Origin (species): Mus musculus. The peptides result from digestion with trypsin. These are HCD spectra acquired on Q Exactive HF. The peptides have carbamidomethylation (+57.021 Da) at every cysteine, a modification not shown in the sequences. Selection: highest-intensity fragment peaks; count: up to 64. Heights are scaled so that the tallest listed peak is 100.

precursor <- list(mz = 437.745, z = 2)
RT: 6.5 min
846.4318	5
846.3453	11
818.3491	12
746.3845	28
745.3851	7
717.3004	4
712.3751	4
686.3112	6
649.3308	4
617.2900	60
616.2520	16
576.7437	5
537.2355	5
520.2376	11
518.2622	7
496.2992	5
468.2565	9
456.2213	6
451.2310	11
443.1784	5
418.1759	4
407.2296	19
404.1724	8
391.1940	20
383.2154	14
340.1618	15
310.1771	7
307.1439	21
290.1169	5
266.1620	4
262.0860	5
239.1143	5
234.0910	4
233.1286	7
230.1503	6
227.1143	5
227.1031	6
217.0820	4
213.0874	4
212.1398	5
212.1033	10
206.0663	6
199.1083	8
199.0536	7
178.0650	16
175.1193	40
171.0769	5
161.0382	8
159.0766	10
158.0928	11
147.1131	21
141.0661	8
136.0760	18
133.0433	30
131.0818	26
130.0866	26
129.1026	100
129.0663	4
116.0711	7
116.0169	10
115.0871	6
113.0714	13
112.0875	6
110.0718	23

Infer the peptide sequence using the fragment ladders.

The uncharged mass of the precursor at m/z 437.745 (2+) is 873.475 Da.

y series read C-terminus first; origin at water plus a proton (19.018):
y1 147.1131: +128.0953 = K
y2 310.1771: +163.0640 = Y
y3 407.2296: +97.0525 = P
y5 649.3308: +242.1012 = perhaps N + Q (order unknown)
y6 746.3845: +97.0537 = P
From the end of the y ladder to the whole peptide (MH+): 128.10 = K

Reading, N- to C-terminus: KP(242.1012 Da)PYK (unresolved stretches are given as masses).

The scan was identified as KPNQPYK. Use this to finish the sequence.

Gap 242.1012 -> NQ (242.102)
The peptide's calculated mass is 873.471 Da.

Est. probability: 0.99
Peaks accounted for: 129.1026 (y1-H2O); 130.0866 (y1-NH3); 136.0760 (Y immonium); 147.1131 (y1); 310.1771 (y2); 407.2296 (y3); 451.2310 (b4-NH3); 468.2565 (b4); 518.2622 (y4-NH3); 649.3308 (y5); 746.3845 (y6)